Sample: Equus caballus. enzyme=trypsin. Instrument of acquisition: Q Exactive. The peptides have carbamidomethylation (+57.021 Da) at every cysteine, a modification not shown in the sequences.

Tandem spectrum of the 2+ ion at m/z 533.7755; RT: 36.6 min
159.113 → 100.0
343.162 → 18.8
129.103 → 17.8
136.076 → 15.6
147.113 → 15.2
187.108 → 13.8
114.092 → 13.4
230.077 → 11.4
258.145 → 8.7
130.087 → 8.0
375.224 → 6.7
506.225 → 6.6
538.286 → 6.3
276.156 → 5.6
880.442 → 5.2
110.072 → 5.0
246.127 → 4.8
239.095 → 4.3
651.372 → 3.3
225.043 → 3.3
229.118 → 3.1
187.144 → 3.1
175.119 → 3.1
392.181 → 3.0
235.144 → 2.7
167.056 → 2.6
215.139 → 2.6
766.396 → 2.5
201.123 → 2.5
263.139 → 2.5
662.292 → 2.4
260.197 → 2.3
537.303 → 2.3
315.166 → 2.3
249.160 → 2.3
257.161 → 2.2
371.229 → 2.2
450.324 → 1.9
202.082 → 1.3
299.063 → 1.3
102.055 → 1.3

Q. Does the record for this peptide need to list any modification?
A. Yes, this peptide has deamidation on Q8.

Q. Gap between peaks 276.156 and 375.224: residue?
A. Gap: 99.068 | Match: valine (V) | Residue mass: 99.068

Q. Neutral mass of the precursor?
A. Mass (neutral) 1065.536 Da, computed as (m/z − 1.00728) × 2.

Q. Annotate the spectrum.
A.
y1-H2O	129.103
y1-NH3	130.087
imm Y	136.076
y1	147.113
a2	159.113
b2	187.108
internal-DL-CO	201.123
internal-ND-CO	202.082
internal-DL	229.118
internal-ND	230.077
internal-YV-CO	235.144
y2-H2O	258.145
internal-YV	263.139
y2	276.156
internal-NDL	343.162
y3	375.224
internal-DLY	392.181
internal-NDLY	506.225
y4	538.286
y5	651.372
y6	766.396
y7	880.442

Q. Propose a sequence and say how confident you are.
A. SVNDLYVQ[+0.9840]K 99%